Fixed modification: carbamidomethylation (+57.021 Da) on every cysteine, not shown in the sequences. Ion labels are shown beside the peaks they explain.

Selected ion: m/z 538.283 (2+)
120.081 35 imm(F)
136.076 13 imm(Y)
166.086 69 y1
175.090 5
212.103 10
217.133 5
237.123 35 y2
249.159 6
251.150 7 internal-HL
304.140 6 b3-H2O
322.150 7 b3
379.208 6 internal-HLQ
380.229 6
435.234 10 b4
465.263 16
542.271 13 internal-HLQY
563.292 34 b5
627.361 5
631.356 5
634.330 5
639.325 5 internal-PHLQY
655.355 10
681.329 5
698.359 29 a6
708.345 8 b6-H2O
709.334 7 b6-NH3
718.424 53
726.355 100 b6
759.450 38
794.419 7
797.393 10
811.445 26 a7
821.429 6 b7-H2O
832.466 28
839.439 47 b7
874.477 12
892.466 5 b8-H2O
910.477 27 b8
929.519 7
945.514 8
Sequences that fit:
1. SPHLQYIAF | firm, 99%
Modifications: none | Formula: C52H74N12O13 | Calculated monoisotopic mass: 1074.5498 Da | Explained intensity: 67% | Backbone bonds with an ion: 6 of 8 | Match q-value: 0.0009

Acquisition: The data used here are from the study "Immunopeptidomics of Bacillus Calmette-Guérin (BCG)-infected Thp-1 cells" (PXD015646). The sample: organism: Homo sapiens infected with Mycobacterium bovis BCG; strain: THP-1; material: macrophage-like cells (PMA-differentiated); treatment: infection with BCG-GFP; extract: HLA class I-bound peptides (W6/32 immunoprecipitation); fraction: pooled odd HPLC fractions. No protease digestion was performed before the peptides were measured. The measurements were made on Orbitrap Fusion Lumos.